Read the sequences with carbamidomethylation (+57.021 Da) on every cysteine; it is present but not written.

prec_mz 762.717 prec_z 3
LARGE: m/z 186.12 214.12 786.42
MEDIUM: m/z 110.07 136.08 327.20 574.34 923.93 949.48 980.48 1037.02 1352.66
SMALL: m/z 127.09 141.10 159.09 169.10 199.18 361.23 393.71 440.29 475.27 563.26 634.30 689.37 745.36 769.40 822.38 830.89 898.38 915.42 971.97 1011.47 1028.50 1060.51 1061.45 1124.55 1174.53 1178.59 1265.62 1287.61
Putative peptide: NVIIWGNHSSTQYPDVNHAK(+6) (99%)
PTMs: a heavy SILAC label on K20 | Explained intensity: 89% | Cleavages seen: 14 of 19 | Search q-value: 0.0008 | Species: Mus musculus | Precursor neutral mass: 2285.129 Da
Fragment matches:
* 361.23 = y3 +HAK(+6)
* 475.27 = y4 +N
* 574.34 = y5 +V
* 689.37 = y6 +D
* 786.42 = y7 +P
* 393.71 = y7++
* 949.48 = y8 +Y
* 1178.59 = y10 +TQ
* 1265.62 = y11 +S
* 1352.66 = y12 +S
* 745.36 = y13++ +H
* 830.89 = y15++ +GN
* 923.93 = y16++ +W
* 980.48 = y17++ +I
* 1037.02 = y18++ +I
* 214.12 = b2 +NV
* 327.20 = b3 +I
* 440.29 = b4 +I
* 769.40 = y7-NH3
* 1060.51 = y9-NH3
* 822.38 = y15-NH3++
* 915.42 = y16-NH3++
* 971.97 = y17-NH3++
* 1028.50 = y18-NH3++
* 186.12 = a2
* 563.26 = internal PDVNH
* 634.30 = internal PDVNHA
* 110.07 = immonium H
* 136.08 = immonium Y
* 159.09 = immonium W

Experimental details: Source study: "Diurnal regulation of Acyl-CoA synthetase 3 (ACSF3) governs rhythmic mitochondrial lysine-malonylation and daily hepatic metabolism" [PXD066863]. The sample material stems from Mus musculus. Sample conditions: material: liver; genotype: Acsf3 knockdown (sh-Acsf3); time: 21 hour; extract: anti-malonyl-lysine antibody enrichment; spike-in: heavy SILAC liver reference mix. Protein cleavage by trypsin. Fragmentation was carried out by HCD, with Orbitrap Exploris 480 as the instrument.